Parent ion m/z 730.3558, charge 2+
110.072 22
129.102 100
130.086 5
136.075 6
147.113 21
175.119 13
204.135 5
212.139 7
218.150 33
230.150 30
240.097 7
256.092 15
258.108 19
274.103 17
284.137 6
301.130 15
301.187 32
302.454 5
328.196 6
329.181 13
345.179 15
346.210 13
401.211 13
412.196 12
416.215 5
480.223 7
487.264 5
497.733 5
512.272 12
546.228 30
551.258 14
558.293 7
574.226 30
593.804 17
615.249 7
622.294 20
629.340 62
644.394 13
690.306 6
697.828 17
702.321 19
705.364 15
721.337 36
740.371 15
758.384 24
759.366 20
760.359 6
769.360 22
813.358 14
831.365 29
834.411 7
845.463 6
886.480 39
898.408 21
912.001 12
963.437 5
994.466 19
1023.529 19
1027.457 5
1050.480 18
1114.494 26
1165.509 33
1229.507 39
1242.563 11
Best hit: GTDYHKQ(+0.98)PWQAK
How sure: 0.99
Modified residues: deamidation on Q7 | Theoretical neutral mass: 1458.6892 Da | Explained intensity: 54% | Bonds covered: 8 of 11 | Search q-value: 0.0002 | Protein's organism: Homo sapiens
Labelled peaks: H immonium at 110.072, y1-H2O+ at 129.102, y1-NH3+ at 130.086, Y immonium at 136.075, y1+ at 147.113, y2+ at 218.150, b3-H2O+ at 256.092, b3+ at 274.103, int PW at 284.137, int YH at 301.130, y3-H2O+ at 328.196, y3-NH3+ at 329.181, y3+ at 346.210, int PWQ at 412.196, y8++ at 512.272, a5+ at 546.228, b5+ at 574.226, y9++ at 593.804, y5+ at 629.340, b6+ at 702.321, y6+ at 758.384, b7-H2O+ at 813.358, b7+ at 831.365, y7+ at 886.480, y8+ at 1023.529, b9+ at 1114.494, b10+ at 1242.563

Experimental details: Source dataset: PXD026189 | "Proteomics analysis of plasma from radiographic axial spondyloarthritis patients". The sample comes from Homo sapiens. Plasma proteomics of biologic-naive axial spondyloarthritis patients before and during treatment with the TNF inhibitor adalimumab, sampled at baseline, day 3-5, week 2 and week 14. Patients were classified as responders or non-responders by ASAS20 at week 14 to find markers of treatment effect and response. Conditions of this sample: material: depleted plasma; time: baseline; treatment: none (pre-treatment); clinical group: axial spondyloarthritis, responder. Peptides were generated by digestion with trypsin. What were the spectra measured on? Q Exactive HF.